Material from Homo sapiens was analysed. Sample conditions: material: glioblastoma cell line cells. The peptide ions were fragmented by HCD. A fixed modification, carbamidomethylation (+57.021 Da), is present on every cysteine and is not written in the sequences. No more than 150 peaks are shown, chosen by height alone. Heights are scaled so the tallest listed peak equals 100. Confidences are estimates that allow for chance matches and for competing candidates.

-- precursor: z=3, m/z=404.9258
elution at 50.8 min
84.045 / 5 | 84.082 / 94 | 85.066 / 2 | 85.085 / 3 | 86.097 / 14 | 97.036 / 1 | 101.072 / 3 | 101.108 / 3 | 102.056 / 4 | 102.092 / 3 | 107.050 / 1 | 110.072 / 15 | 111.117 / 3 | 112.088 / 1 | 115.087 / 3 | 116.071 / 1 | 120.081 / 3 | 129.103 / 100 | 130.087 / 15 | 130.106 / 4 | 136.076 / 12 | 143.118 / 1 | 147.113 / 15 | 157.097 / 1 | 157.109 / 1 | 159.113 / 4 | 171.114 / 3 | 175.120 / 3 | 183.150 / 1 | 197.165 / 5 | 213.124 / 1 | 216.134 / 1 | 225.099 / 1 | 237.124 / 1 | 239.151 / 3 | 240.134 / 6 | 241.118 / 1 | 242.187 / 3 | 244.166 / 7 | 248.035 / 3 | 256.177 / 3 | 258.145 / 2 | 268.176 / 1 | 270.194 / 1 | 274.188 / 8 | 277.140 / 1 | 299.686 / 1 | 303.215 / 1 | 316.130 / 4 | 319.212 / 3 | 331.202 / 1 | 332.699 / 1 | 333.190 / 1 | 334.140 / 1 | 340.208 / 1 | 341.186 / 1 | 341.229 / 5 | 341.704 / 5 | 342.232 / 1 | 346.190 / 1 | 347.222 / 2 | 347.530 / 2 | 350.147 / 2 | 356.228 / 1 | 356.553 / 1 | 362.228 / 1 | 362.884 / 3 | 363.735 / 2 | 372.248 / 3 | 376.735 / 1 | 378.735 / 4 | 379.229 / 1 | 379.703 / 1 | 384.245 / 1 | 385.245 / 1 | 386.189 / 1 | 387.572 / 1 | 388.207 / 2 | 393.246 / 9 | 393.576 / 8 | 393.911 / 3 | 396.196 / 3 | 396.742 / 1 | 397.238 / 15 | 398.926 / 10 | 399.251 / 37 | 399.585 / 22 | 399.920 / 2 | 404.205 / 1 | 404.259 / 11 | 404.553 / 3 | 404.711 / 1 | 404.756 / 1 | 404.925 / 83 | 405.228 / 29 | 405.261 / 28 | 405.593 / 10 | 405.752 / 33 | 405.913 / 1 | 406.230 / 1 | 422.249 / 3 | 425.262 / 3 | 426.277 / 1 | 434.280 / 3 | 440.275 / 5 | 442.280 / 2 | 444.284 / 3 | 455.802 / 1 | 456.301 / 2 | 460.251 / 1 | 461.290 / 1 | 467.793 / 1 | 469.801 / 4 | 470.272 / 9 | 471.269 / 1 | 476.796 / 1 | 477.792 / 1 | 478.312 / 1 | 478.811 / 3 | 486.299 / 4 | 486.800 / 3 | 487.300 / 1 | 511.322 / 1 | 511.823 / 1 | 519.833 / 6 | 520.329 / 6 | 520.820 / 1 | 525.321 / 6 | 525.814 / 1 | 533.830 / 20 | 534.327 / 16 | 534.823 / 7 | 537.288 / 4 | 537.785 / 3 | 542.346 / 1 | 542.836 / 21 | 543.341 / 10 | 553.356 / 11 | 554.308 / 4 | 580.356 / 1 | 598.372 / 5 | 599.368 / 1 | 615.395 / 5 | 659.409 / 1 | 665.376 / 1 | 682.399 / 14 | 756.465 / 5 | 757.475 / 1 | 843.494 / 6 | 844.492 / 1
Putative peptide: KIKSPSKLSPK
Confidence: 90%
Alternative assignments: n/a
Mods: none | Explained intensity: 59% | Bond coverage: 9 of 10 | Protein match: Regulator of G-protein signaling 4 (RGS4, P49798) | Protein positions: 100-110 | Taxon: Homo sapiens | Measured neutral mass: 1211.756 Da | Order not fixed by the main ion series: S6-K7
Ion assignments:
147.113  y1 +K
244.166  y2 +P
331.202  y3 +S
444.284  y4 +L
659.409  y6 +SK
756.465  y7 +P
378.735  y7++
843.494  y8 +S
422.249  y8++
486.299  y9++ +K
542.836  y10++ +I
362.228  y10+++
242.187  b2 +KI
385.245  b7++
533.830  b10++ +LSP
129.103  y1-H2O
130.087  y1-NH3
157.097  y3-H2O++
426.277  y4-H2O
477.792  y9-NH3++
376.735  b7-NH3++
476.796  b9-NH3++
525.321  b10-NH3++
101.108  a1
398.926  parent-H2O+++
399.251  parent-NH3+++
404.925  parent+++
84.082  Imm-K-NH3
86.097  Imm-L/I
85.085  Imm-K-NH3 13C
130.106  y1-H2O 13C
399.585  parent-NH3+++ 13C
399.920  parent-NH3+++ 13C2
405.261  parent+++ 13C
405.593  parent+++ 13C2
486.800  y9++ 13C
487.300  y9++ 13C2
534.327  b10++ 13C
543.341  y10++ 13C
844.492  y8 13C